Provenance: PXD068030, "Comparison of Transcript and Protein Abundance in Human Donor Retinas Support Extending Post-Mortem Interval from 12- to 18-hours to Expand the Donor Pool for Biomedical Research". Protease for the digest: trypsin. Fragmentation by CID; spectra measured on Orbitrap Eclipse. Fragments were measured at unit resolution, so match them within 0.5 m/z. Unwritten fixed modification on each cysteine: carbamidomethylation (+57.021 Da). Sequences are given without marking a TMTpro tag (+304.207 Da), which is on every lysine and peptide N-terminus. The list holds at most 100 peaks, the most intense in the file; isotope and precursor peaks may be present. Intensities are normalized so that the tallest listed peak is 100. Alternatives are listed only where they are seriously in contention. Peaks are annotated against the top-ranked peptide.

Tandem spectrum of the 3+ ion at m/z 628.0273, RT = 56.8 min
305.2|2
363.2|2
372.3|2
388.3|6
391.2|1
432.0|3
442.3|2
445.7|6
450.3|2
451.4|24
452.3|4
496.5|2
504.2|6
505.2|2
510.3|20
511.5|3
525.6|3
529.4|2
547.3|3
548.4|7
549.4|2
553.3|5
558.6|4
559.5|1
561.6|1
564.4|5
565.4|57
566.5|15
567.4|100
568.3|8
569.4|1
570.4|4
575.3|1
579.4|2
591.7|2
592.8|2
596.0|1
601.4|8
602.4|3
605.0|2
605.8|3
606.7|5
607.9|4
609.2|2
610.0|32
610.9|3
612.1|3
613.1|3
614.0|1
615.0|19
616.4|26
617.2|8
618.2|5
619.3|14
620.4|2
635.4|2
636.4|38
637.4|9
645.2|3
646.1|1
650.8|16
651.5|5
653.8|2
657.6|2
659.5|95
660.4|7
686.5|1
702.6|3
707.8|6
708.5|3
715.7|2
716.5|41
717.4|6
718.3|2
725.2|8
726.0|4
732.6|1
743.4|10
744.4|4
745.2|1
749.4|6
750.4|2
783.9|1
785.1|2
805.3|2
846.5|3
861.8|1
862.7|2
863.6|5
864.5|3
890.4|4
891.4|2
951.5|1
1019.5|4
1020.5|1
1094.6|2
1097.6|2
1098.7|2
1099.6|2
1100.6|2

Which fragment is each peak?
451.4 [y1]; 565.4 [y2]; 636.4 [y3]; 749.4 [y4]; 863.6 [y5]; 570.4 [y7^2]; 442.3 [b1]; 529.4 [b2]; 743.4 [b4]; 890.4 [b5]; 445.7 [b5^2]; 1019.5 [b6]; 510.3 [b6^2]; 567.4 [b7^2]; 659.5 [b9^2]; 716.5 [b10^2]; 619.3 [y3-NH3]; 725.2 [b4-H2O]; 615.0 [b8-H2O^2]; 650.8 [b9-H2O^2 or b9-NH3^2]; 452.3 [y1+i]; 566.5 [y2+i]; 620.4 [y3-NH3+i]; 637.4 [y3+i]; 744.4 [b4+i]; 750.4 [y4+i]; 864.5 [y5+i]; 891.4 [b5+i]; 1020.5 [b6+i]

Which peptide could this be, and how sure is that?
HSTIFENLANK - 99%

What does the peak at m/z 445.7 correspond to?
At m/z 445.7: b5^2, corresponding to the first 5 residues (HSTIF), charge 2+.

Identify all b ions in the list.
b1, b2, b4, b5, b6, b7, b9 and b10.